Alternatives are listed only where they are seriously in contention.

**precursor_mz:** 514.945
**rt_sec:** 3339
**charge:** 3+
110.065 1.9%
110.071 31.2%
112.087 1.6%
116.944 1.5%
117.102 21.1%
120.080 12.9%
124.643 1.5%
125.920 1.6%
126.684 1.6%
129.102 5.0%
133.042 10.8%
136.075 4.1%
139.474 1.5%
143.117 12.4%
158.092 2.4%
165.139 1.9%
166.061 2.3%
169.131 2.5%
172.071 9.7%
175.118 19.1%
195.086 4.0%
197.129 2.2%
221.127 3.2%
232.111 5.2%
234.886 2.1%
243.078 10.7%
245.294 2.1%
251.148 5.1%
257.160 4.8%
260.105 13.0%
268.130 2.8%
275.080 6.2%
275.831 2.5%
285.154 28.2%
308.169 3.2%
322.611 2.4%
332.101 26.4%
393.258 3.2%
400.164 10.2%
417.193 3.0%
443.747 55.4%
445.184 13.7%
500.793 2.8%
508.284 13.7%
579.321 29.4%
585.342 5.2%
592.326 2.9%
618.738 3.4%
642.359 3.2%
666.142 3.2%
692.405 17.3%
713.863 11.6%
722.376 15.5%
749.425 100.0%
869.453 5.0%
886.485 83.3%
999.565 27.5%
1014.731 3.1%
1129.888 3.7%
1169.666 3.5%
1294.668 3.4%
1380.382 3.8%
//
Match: VC(cam)NGLIHGIASFVR
Probability: 99%
Formula: C68H111N21O18S
Share of listed intensity explained: 81%
Bonds covered: 10 of 13
Species: Homo sapiens
Precursor neutral mass: 1541.813 Da
Assignments: y7 at 749.425, y8 at 886.485, y8++ at 443.747, immonium H at 110.071, y5 at 579.321, int. NGL at 285.154, y9 at 999.565, int. C(cam)NG at 332.101, y1 at 175.118, y6 at 692.405, y13++ at 722.376, y4 at 508.284, int. C(cam)NGL at 445.184, b2 at 260.105, immonium F at 120.080, y13-NH3++ at 713.863, immonium C(cam) at 133.042, int. NG at 172.071, int. C(cam)N at 275.080, y11++ at 585.342, a2 at 232.111, int. IH at 251.148, y8-NH3 at 869.453, y2-NH3 at 257.160, int. HG at 195.086, y11 at 1169.666, int. IHG at 308.169, y12++ at 642.359, y1-NH3 at 158.092, immonium R-NH3 at 112.087

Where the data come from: The sample was prepared from Homo sapiens. Experimental condition: material: urine; method: MStern blot, Q Exactive, 75 min gradient, DDA. Acquired with HCD fragmentation.